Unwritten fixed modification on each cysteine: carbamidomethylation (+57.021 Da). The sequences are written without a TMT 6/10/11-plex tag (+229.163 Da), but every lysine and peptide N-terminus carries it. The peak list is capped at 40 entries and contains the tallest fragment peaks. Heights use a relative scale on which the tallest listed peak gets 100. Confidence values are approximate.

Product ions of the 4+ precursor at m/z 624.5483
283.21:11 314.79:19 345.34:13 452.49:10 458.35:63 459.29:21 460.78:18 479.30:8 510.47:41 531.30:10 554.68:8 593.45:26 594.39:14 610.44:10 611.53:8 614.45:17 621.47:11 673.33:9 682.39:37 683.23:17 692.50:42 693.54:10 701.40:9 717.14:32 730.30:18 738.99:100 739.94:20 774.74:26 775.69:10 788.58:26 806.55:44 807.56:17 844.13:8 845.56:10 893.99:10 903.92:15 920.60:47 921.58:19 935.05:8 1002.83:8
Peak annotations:
531.30	y9++
682.39	y13++
738.99	y14++
845.56	y16++
345.34	b1
458.35	b2
621.47	b3
692.50	b4
806.55	b5
920.60	b6
510.47	b7++
593.45	a3
610.44	y11++ or b9++
788.58	y15++ or b5-H2O
459.29	b2 iso1
693.54	b4 iso1
807.56	b5 iso1
921.58	b6 iso1
What it could be:
- DLYANNVLSGGTTMYPGIADR with a calcium ion in place of two protons (+37.947 Da) (unlocalised) (90%)
Precursor neutral mass: 2494.164 Da

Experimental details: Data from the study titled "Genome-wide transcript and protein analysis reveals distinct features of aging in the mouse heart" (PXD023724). Species: Mus musculus. Recorded for this sample: strain: Diversity Outbred; material: heart; mixed in run: 10 mice of ages 6, 12 and 18 months, both sexes. Digested with trypsin. Note that the data were acquired on Orbitrap Fusion with CID fragmentation. MS2 resolution: low (0.5 m/z tolerance).